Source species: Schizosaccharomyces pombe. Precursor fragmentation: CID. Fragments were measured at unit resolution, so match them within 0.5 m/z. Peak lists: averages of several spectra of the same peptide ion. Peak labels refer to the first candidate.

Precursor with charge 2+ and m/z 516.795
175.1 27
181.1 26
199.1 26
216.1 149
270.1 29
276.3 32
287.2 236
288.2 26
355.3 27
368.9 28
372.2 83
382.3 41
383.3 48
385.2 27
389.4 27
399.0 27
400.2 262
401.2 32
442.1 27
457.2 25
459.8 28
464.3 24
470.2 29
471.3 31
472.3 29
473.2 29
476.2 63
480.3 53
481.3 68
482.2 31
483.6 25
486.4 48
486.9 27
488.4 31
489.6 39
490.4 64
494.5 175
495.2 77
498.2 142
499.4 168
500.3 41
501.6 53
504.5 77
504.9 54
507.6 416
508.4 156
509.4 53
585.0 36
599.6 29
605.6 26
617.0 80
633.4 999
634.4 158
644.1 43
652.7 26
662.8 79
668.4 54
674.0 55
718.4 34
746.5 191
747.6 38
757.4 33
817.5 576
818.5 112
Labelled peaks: 175.1 [y1]; 276.3 [y2]; 389.4 [y3]; 633.4 [y5]; 746.5 [y6]; 817.5 [y7]; 216.1 [b2]; 287.2 [b3]; 400.2 [b4]; 757.4 [b7]; 199.1 [b2-NH3]; 270.1 [b3-NH3]; 382.3 [b4-H2O]; 383.3 [b4-NH3]; 480.3 [b5-NH3]; 372.2 [y3-NH3 or a4]; 507.6 [p-H2O++]; 401.2 [b4 M+1]; 634.4 [y5 M+1]; 747.6 [y6 M+1]; 818.5 [y7 M+1]
Top candidate: SQALPFITR (99%)
Modified residues: none
Calculated mass: 1031.5764 Da
Organism: Schizosaccharomyces pombe
Residues the ladder does not order: S1-Q2, P5-F6